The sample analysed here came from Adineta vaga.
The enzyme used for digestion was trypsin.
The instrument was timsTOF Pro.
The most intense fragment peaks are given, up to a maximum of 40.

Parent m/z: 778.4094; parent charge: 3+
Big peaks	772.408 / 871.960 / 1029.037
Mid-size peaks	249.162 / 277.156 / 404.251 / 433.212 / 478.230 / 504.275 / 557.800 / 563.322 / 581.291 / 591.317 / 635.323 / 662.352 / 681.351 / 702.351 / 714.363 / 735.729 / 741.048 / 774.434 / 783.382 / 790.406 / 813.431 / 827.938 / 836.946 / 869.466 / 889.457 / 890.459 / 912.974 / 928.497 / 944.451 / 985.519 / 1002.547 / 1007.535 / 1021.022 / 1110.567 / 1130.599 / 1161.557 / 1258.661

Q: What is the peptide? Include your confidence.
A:
  LYSNLAQWVQQLDEQIEKK, 0.99

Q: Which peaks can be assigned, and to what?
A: 1029.04 [y17^2] | 871.96 [y14^2] | 772.41 [y12^2] | 591.32 [b5] | 249.16 [a2] | 277.16 [b2] | 1110.57 [y18^2] | 985.52 [y16^2] | 1258.66 [y10] | 563.32 [a5] | 404.25 [y3] | 1002.55 [y8] | 662.35 [b6] | 478.23 [b4] | 890.46 [y7+i] | 790.41 [b7] | 889.46 [y7] | 928.50 [y15^2] | 827.94 [y13-NH3^2] | 774.43 [y6] | 1130.60 [y9]

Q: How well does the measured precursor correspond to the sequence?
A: Compared with the calculated m/z (778.4094), the error amounts to 0.0 ppm.

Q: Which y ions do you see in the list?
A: y3, y6, y7, y8, y9, y10, y12, y14, y15, y16, y17 and y18.